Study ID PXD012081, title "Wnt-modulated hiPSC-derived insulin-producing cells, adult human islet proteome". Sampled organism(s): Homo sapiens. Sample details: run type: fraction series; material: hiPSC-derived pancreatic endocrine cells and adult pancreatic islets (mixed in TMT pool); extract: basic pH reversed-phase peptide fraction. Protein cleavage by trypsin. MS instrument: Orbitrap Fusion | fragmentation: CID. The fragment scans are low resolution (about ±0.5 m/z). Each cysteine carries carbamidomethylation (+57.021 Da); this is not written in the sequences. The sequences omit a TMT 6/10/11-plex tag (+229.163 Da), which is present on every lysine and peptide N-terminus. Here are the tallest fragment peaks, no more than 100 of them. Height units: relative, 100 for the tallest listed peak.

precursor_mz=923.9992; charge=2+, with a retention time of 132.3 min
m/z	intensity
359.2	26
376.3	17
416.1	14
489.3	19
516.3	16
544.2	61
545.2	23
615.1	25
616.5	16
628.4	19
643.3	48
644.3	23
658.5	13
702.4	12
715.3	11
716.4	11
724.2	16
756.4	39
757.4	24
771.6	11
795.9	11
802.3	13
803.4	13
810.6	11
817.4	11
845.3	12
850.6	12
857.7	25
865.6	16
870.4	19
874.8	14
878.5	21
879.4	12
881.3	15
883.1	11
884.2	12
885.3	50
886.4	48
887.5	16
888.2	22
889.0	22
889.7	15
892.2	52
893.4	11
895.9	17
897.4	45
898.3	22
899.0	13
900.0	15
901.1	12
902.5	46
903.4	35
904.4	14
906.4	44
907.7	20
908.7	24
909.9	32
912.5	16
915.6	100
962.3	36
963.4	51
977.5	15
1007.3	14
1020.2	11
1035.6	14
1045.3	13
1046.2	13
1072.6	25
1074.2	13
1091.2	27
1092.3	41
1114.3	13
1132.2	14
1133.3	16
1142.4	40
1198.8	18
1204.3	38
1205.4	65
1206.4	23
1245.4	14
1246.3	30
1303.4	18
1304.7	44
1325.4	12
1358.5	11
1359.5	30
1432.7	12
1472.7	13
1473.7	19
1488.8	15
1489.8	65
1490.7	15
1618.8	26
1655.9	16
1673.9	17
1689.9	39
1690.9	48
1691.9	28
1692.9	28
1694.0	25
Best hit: EGQVLECSLINSIR
Est. probability: 99%
Chemical formula: C75[13C]4H136N21[15N]O26S
Matched intensity: 22%
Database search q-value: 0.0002
Protein match: 1-phosphatidylinositol 4,5-bisphosphate phosphodiesterase beta-4 (PLCB4, Q15147)
Position in protein: 56-69
Organism: Homo sapiens
Fragment ions: 359.2 (b1); 416.1 (b2); 489.3 (y4); 516.3 (a3); 544.2 (b3); 545.2 (b3+i); 643.3 (b4); 644.3 (b4+i); 715.3 (y6); 756.4 (b5); 757.4 (b5+i); 802.3 (y7); 885.3 (b6); 962.3 (y8); 1045.3 (b7); 1204.3 (y10); 1245.4 (b9); 1303.4 (y11); 1358.5 (b10); 1472.7 (b11); 1488.8 (y13)